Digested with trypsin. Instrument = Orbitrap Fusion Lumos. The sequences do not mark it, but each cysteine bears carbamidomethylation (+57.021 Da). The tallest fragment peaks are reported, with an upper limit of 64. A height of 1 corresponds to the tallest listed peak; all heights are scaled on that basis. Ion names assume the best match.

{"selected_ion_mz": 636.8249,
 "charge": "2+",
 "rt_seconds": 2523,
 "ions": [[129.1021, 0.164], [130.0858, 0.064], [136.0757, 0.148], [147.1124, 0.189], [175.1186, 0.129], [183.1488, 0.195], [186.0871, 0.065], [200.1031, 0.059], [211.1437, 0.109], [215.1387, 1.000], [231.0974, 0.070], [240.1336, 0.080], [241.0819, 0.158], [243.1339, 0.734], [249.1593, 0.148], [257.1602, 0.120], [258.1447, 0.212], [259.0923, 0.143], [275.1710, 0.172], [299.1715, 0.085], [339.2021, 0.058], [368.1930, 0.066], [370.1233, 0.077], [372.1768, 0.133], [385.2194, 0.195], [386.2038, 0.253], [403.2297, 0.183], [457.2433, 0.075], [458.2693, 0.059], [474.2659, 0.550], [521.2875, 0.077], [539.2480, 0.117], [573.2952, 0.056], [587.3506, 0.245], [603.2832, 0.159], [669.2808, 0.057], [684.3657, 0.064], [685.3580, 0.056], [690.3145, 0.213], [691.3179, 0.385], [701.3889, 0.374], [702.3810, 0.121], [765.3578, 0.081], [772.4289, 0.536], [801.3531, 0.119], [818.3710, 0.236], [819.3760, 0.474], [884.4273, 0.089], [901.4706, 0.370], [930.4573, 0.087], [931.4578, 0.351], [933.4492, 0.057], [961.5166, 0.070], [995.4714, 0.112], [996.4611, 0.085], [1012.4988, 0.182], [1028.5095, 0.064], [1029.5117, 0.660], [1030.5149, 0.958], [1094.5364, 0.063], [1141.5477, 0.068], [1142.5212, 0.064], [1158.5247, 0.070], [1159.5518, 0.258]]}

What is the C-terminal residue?
Lysine, symbol K.

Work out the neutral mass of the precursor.
The value is 1271.635 Da, the product of (m/z − 1.00728) and 2.

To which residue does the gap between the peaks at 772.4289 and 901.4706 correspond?
A gap of 129.0417 fits glutamate (E), residue mass 129.0426.

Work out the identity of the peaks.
{"147.1124": "y1", "275.1710": "y2", "403.2297": "y3", "474.2659": "y4", "587.3506": "y5", "701.3889": "y6", "772.4289": "y7", "901.4706": "y8", "1030.5149": "y9", "1159.5518": "y10", "243.1339": "b2", "372.1768": "b3", "129.1021": "y1-H2O", "130.0858": "y1-NH3", "257.1602": "y2-H2O", "258.1447": "y2-NH3", "385.2194": "y3-H2O", "386.2038": "y3-NH3", "457.2433": "y4-NH3", "684.3657": "y6-NH3", "1012.4988": "y9-H2O", "1141.5477": "y10-H2O", "1142.5212": "y10-NH3", "215.1387": "a2", "186.0871": "internal-AN", "200.1031": "internal-AQ", "231.0974": "internal-EE-CO", "241.0819": "internal-EE-H2O", "259.0923": "internal-EE", "299.1715": "internal-ANL"}

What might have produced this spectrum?
- LEEEANLAQQK | 99%
Probable second peptide in the scan: LEPLQSGGGQER (2+), giving y1 175.1186, y6 603.2832, y7 690.3145, y8 818.3710, y9 931.4578, y10 1028.5095